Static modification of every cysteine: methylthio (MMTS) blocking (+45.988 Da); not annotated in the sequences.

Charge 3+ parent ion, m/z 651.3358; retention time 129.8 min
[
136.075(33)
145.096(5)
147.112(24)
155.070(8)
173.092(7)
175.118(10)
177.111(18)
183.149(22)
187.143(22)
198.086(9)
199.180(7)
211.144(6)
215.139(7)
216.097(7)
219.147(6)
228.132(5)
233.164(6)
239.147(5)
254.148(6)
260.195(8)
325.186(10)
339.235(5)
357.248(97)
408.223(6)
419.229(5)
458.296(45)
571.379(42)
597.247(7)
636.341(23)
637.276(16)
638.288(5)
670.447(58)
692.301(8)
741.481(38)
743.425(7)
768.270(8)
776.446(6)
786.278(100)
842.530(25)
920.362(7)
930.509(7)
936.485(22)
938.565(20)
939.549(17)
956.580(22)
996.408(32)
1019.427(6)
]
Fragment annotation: {"786.278": "b6", "357.248": "y3", "670.447": "y6", "458.296": "y4", "571.379": "y5", "741.481": "y7", "136.075": "imm Y", "996.408": "b8", "842.530": "y8", "147.112": "y1", "187.143": "internal IT-CO", "183.149": "internal PL-CO", "956.580": "y9", "938.565": "y9-H2O", "939.549": "y9-NH3", "637.276": "b5", "325.186": "internal PLN", "198.086": "internal NT-H2O", "768.270": "b6-H2O", "260.195": "y2", "597.247": "b10-H2O++", "216.097": "internal NT", "215.139": "internal IT", "173.092": "internal TA", "211.144": "internal PL", "145.096": "internal TA-CO", "228.132": "internal LN", "339.235": "y3-H2O"}
Rank 1: KYETDCPLNTAVITPLK, 0.99
Chemical formula: C86H142N20O27S2; Mass error: +3.1 ppm; Cleavages seen: 11 of 16; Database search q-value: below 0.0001; Source protein: Eukaryotic translation initiation factor 3 subunit I (TIF34, P40217); Location: 233-249; Taxon: Saccharomyces cerevisiae; Measured neutral mass: 1950.986 Da; Order taken from the database: K1-D5, P7-L8

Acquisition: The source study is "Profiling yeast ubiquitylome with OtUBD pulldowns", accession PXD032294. Organism of origin: Saccharomyces cerevisiae. Yeast grown in YPD to mid-log phase and lysed by cryogrinding with NEM. Lysate was native or urea-denatured, then pulled down with OtUBD or control resin and eluted with glycine pH 2.5. Proteins were MMTS-alkylated, trypsin-digested and analysed by LC-MS/MS on a Q Exactive. Proteins were cut into peptides with trypsin. Spectra were acquired on Q Exactive.